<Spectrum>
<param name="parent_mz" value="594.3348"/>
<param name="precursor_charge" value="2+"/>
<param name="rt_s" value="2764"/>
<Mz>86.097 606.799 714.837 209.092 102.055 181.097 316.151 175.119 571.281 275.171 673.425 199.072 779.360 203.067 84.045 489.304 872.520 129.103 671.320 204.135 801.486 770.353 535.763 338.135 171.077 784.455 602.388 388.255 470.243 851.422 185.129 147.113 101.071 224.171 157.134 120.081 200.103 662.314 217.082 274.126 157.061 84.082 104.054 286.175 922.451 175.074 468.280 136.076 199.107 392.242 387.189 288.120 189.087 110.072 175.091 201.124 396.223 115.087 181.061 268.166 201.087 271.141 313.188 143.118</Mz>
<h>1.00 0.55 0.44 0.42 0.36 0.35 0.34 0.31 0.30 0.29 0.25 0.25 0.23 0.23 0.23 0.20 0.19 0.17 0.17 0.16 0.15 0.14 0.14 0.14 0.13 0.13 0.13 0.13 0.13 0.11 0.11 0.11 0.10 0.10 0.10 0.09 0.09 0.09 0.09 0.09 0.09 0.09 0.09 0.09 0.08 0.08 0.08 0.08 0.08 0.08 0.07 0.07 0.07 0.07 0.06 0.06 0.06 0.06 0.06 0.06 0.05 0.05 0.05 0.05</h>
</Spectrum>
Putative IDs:
1) SDLAQALTIAGK | near certain, 99%
Mods: none
Chemical formula: C51H90N14O18
Calculated monoisotopic mass: 1186.6558 Da
Precursor error: -0.6 ppm
Intensity explained: 42%
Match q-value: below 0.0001
Residues the ladder does not order: S1-D2
Peak identities: 84.045 -> imm(Q-NH3), 84.082 -> imm(K-NH3), 86.097 -> imm(L/I), 101.071 -> imm(Q), 129.103 -> y1-H2O, 147.113 -> y1, 175.074 -> a2, 203.067 -> b2, 204.135 -> y2, 268.166 -> ALT-H2O internal, 271.141 -> AQA internal, 275.171 -> y3, 286.175 -> ALT internal, 313.188 -> LAQ internal, 316.151 -> b3, 387.189 -> b4, 388.255 -> y4, 392.242 -> y8-H2O^2, 489.304 -> y5, 602.388 -> y6, 673.425 -> y7, 784.455 -> y8-NH3, 801.486 -> y8, 872.520 -> y9

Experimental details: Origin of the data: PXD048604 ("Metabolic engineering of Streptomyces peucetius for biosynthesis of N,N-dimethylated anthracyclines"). The sample was obtained from Streptomyces peucetius subsp. caesius. Digestion of the proteins employed trypsin. Instrument: Q Exactive HF, HCD.